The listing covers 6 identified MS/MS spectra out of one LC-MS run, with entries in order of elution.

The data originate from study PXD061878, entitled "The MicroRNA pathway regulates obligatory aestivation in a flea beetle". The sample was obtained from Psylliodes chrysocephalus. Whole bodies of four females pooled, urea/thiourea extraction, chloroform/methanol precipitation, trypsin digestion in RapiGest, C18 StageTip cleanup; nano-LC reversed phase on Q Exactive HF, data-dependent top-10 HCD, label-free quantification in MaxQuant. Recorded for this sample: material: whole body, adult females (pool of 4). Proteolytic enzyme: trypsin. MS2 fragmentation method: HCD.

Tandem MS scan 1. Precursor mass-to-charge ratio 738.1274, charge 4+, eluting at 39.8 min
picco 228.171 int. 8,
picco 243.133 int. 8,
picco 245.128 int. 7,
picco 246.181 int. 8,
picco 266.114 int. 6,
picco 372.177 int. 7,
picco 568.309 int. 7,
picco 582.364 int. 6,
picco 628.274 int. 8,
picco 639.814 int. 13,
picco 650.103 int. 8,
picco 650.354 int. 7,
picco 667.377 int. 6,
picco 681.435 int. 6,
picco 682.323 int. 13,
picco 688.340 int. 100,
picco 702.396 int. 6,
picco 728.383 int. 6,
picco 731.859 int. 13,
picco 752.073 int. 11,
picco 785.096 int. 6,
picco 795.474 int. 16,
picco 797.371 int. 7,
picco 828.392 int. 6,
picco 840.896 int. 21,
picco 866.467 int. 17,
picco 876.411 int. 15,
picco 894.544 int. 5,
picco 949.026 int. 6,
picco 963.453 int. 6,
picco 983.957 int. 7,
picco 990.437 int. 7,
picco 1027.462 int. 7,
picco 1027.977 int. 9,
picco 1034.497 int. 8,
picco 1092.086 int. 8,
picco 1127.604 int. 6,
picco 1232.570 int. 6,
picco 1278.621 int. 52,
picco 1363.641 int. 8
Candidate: KVPGSIVNVSSQASMVGLNNHTVYC(cam)ASK selected as M+2
ID confidence: fairly high
Modified residues: carbamidomethylation on C25 | Chemical formula: C125H207N37O41S2 | Theoretical neutral mass: 2946.4692 Da | Share of listed intensity explained: 32% | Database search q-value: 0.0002 | Measured neutral mass: 2948.480 Da (M+2 peak)
Peak identities: 628.274 is y5 | 828.392 is y7 | 1363.641 is y12 | 682.323 is y12(2+) | 731.859 is y13(2+) | 797.371 is y14(2+) | 840.896 is y15(2+) | 876.411 is y16(2+) | 983.957 is y18(2+) | 1027.462 is y19(2+) | 228.171 is b2 | 582.364 is b6 | 681.435 is b7 | 795.474 is b8 | 894.544 is b9 | 568.309 is int. PGSIVN

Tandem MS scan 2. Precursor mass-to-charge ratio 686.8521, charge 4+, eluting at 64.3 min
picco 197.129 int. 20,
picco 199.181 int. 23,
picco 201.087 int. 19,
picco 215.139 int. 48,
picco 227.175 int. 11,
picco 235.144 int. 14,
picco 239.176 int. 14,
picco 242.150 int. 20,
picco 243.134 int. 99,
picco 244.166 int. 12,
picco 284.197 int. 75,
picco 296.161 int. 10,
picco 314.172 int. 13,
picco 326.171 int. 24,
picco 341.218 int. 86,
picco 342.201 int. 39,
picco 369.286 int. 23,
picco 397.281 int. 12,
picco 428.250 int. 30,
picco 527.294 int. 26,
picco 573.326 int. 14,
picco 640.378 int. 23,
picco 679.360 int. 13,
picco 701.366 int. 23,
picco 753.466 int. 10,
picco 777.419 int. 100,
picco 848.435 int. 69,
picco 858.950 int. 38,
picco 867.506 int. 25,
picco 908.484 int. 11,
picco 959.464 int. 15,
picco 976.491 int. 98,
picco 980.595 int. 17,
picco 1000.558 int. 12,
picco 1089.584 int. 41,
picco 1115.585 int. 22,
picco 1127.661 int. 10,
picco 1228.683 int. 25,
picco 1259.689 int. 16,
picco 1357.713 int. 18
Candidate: EALLQSDRDQC(cam)AQTFLNLLGHVSK selected as M+1
ID confidence: fairly high
Modified residues: carbamidomethylation on C11 | Chemical formula: C117H191N35O39S | Theoretical neutral mass: 2742.3759 Da | Share of listed intensity explained: 35% | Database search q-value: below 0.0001 | Measured neutral mass: 2743.379 Da (M+1 peak)
Peak identities: 527.294 is y5 | 640.378 is y6 | 753.466 is y7 | 867.506 is y8 | 980.595 is y9 | 1127.661 is y10 | 1228.683 is y11 | 701.366 is y18(3+) | 848.435 is y22(3+) | 201.087 is b2 | 314.172 is b3 | 296.161 is b3-H2O | 284.197 is int. LLG | 341.218 is int. LNL

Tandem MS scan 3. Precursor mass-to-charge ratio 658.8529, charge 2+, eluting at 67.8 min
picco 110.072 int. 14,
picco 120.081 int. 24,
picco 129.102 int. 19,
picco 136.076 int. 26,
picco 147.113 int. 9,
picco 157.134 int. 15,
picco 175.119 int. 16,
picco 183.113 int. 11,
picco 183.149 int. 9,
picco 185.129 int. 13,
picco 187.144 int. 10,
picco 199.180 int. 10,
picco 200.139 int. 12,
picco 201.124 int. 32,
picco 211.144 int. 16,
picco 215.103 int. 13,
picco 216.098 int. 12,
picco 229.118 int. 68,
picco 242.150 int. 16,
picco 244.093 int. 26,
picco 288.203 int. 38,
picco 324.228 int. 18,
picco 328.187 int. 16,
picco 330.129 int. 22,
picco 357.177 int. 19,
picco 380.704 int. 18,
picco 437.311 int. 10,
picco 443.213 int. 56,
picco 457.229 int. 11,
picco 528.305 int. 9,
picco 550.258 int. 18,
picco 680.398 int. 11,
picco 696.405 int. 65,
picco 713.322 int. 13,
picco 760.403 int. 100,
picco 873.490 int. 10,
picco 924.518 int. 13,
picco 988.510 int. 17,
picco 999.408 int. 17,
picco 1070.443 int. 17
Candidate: LDVDIPM(ox)LDLR selected as M+1
ID confidence: high
Modified residues: oxidation on M7 | Chemical formula: C57H98N14O19S | Theoretical neutral mass: 1314.6853 Da | Share of listed intensity explained: 59% | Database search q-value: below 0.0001 | Measured neutral mass: 1315.691 Da (M+1 peak)
Peak identities: 175.119 is y1 | 288.203 is y2 | 760.403 is y6 | 380.704 is y6(2+) | 873.490 is y7 | 988.510 is y8 | 229.118 is b2 | 328.187 is b3 | 443.213 is b4 | 696.405 is y6-CH4SO | 924.518 is y8-CH4SO | 201.124 is a2 | 183.149 is int. IP-CO | 211.144 is int. IP | 215.103 is int. DV | 330.129 is int. DVD

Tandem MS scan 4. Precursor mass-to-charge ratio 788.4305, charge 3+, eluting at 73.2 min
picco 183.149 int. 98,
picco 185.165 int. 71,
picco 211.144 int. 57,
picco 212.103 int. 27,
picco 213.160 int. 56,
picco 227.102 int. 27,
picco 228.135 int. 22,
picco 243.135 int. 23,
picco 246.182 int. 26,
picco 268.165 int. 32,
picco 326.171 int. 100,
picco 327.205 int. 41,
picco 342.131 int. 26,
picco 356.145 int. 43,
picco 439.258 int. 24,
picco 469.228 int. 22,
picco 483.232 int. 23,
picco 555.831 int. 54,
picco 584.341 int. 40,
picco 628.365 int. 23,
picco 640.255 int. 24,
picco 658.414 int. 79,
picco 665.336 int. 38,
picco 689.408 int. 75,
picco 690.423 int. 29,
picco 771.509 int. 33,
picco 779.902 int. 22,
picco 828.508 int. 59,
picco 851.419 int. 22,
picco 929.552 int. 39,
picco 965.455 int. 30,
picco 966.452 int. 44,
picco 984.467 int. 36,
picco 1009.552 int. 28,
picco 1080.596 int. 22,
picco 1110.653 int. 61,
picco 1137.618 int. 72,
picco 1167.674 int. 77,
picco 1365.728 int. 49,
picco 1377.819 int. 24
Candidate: VINPEDASGTPLGPNQLGELLVK selected as M+2
ID confidence: fairly high
Modified residues: none | Chemical formula: C104H173N27O35 | Theoretical neutral mass: 2360.2587 Da | Share of listed intensity explained: 59% | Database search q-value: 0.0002 | Measured neutral mass: 2362.270 Da (M+2 peak)
Peak identities: 246.182 is y2 | 658.414 is y6 | 1110.653 is y10 | 555.831 is y10(2+) | 1167.674 is y11 | 584.341 is y11(2+) | 1377.819 is y13 | 689.408 is y13(2+) | 213.160 is b2 | 327.205 is b3 | 984.467 is b10 | 966.452 is b10-H2O | 185.165 is a2 | 183.149 is int. PL-CO | 211.144 is int. PL | 212.103 is int. NP | 227.102 is int. PE | 228.135 is int. IN | 243.135 is int. EL | 268.165 is int. PLG | 342.131 is int. PED

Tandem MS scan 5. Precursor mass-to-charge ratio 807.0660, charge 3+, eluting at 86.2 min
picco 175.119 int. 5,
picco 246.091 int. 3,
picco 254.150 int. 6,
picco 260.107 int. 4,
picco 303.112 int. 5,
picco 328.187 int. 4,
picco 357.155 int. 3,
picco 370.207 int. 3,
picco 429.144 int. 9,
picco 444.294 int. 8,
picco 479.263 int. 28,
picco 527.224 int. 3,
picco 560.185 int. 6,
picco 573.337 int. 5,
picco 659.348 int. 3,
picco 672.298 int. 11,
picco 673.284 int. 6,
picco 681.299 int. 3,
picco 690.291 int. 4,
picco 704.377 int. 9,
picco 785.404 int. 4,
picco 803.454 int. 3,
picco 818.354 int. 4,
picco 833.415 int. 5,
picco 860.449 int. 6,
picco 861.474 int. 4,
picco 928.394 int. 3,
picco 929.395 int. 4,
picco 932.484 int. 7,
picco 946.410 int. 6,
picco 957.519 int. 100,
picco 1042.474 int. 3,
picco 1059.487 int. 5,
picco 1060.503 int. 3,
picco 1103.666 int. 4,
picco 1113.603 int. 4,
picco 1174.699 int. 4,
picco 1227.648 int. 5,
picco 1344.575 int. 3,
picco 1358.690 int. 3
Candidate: QMEGMLQQIMNGVPGVMEGVLR selected as M+2
ID confidence: high
Modified residues: none | Chemical formula: C101H173N29O31S4 | Theoretical neutral mass: 2416.1735 Da | Share of listed intensity explained: 77% | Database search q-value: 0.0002 | Measured neutral mass: 2418.176 Da (M+2 peak)
Peak identities: 175.119 is y1 | 444.294 is y4 | 573.337 is y5 | 704.377 is y6 | 803.454 is y7 | 957.519 is y9 | 479.263 is y9(2+) | 1113.603 is y11 | 1227.648 is y12 | 1358.690 is y13 | 260.107 is b2 | 690.291 is b6 | 818.354 is b7 | 946.410 is b8 | 1059.487 is b9 | 429.144 is b4-NH3 | 560.185 is b5-NH3 | 928.394 is b8-H2O | 929.395 is b8-NH3 | 1042.474 is b9-NH3 | 1344.575 is b12-NH3 | 246.091 is int. MN | 254.150 is int. GVP | 303.112 is int. MNG | 370.207 is int. LQQ

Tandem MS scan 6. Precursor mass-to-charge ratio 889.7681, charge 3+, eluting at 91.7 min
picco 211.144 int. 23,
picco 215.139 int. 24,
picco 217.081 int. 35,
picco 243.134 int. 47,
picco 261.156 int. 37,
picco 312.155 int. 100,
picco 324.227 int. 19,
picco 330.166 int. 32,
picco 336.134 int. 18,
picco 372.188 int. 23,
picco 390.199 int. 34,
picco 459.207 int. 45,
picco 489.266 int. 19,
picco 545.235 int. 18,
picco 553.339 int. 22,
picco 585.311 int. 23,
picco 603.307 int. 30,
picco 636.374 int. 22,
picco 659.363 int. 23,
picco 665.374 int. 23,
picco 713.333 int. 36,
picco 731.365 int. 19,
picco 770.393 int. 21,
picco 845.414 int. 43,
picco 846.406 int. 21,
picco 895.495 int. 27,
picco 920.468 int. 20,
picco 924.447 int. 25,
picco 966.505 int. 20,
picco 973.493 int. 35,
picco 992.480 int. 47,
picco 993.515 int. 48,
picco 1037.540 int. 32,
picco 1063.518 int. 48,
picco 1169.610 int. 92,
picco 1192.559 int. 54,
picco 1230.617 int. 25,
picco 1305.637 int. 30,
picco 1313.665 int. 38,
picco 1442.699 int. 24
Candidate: GMFPLIVEASNAMIEAFNQNVENK selected as M+1
ID confidence: fairly high
Modified residues: none | Chemical formula: C117H184N30O37S2 | Theoretical neutral mass: 2665.2880 Da | Share of listed intensity explained: 35% | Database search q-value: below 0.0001 | Measured neutral mass: 2666.282 Da (M+1 peak)
Peak identities: 261.156 is y2 | 390.199 is y3 | 489.266 is y4 | 603.307 is y5 | 731.365 is y6 | 845.414 is y7 | 992.480 is y8 | 1063.518 is y9 | 1192.559 is y10 | 1305.637 is y11 | 336.134 is b3 | 659.363 is b6 | 1230.617 is b12 | 372.188 is y3-H2O | 324.227 is int. PLI